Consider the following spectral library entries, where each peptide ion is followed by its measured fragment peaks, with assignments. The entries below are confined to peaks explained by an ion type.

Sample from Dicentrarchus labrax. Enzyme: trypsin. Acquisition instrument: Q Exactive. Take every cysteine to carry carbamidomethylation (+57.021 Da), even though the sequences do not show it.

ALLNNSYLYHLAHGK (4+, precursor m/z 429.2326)
129.102 (12) [y1-H2O+], 130.086 (7) [y1-NH3+], 136.076 (99) [Imm-Y],
147.113 (7) [y1+], 157.134 (100) [a2+], 185.128 (46) [b2+],
186.124 (8) [y2-H2O+], 195.088 (4) [HG internal], 204.134 (25) [y2+],
209.103 (9) [AH internal], 223.107 (14) [SY-CO internal], 223.155 (5) [HL-CO internal],
228.134 (17) [LN internal], 229.093 (8) [NN internal], 249.159 (30) [YL-CO internal],
251.103 (8) [SY internal], 251.149 (5) [HL internal], 273.135 (5) [YH-CO internal],
277.155 (11) [YL internal], 301.130 (12) [YH internal], 322.187 (9) [HLA internal],
323.184 (5) [y3-H2O+], 331.690 (21) [y6++], 341.193 (19) [y3+],
412.230 (26) [y4+], 412.256 (4) [b4+], 413.224 (8) [y7++],
414.212 (13) [LYH internal], 469.764 (14) [y8++], 525.315 (26) [y5+],
551.296 (8) [y9++], 662.372 (35) [y6+], 825.435 (37) [y7+],
938.521 (12) [y8+]
Posterior probability: 99%

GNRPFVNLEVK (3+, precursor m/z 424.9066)
102.055 (11) [Imm-E], 112.087 (7) [Imm-R-NH3], 120.081 (32) [Imm-F],
129.102 (68) [y1-H2O+], 130.086 (31) [y1-NH3+], 147.113 (58) [y1+],
246.181 (52) [y2+], 311.146 (14) [b3-NH3+], 328.173 (35) [b3+],
357.177 (28) [NLE internal], 357.212 (32) [y3-H2O+], 375.223 (16) [y3+],
456.246 (8) [VNLE internal], 488.307 (22) [y4+], 544.299 (59) [a5+],
551.319 (21) [y9++], 555.267 (23) [b5-NH3+], 572.294 (100) [b5+],
585.324 (24) [y5-NH3+], 602.350 (52) [y5+], 643.367 (17) [a6+],
671.362 (15) [b6+], 701.419 (8) [y6+], 785.403 (9) [b7+]
Posterior probability: 99%

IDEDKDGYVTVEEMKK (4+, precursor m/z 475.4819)
136.076 (44) [Imm-Y], 147.113 (28) [y1+], 201.123 (100) [a2+],
229.118 (31) [b2+], 275.208 (10) [y2+], 336.118 (10) [DGY internal],
358.161 (12) [b3+], 406.249 (16) [y3+], 459.208 (8) [TVEE internal],
517.280 (11) [y4-H2O+], 535.290 (16) [y4+], 646.321 (19) [y5-H2O+],
664.333 (43) [y5+], 763.401 (29) [y6+], 864.447 (43) [y7+],
963.521 (7) [y8+]
Posterior probability: 99%

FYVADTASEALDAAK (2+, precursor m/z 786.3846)
120.081 (47) [Imm-F], 129.102 (6) [y1-H2O+], 130.086 (2) [y1-NH3+],
136.076 (54) [Imm-Y], 143.118 (5) [VA-CO internal], 147.113 (6) [y1+],
155.082 (2) [TA-H2O internal], 159.077 (2) [AS internal], 171.113 (3) [VA internal],
173.092 (2) [TA internal], 187.071 (2) [AD internal], 217.082 (4) [DT internal],
218.150 (4) [y2+], 235.144 (6) [YV-CO internal], 263.139 (5) [YV internal],
270.108 (6) [ADT-H2O internal], 283.144 (100) [a2+], 286.139 (2) [VAD internal],
288.118 (6) [ADT internal], 289.187 (8) [y3+], 300.155 (4) [ALD internal],
311.139 (79) [b2+], 334.175 (2) [YVA internal], 359.155 (3) [ADTA internal],
387.188 (2) [y4-NH3+], 404.214 (12) [y4+], 410.208 (11) [b3+],
481.244 (2) [b4+], 517.297 (8) [y5+], 588.335 (11) [y6+],
717.377 (4) [y7+], 804.409 (23) [y8+], 875.449 (14) [y9+],
958.484 (2) [y10-H2O+], 976.494 (14) [y10+], 1073.511 (3) [y11-H2O+],
1091.521 (17) [y11+], 1144.546 (4) [y12-H2O+], 1162.558 (33) [y12+],
1243.622 (2) [y13-H2O+], 1261.628 (17) [y13+]
Posterior probability: 99%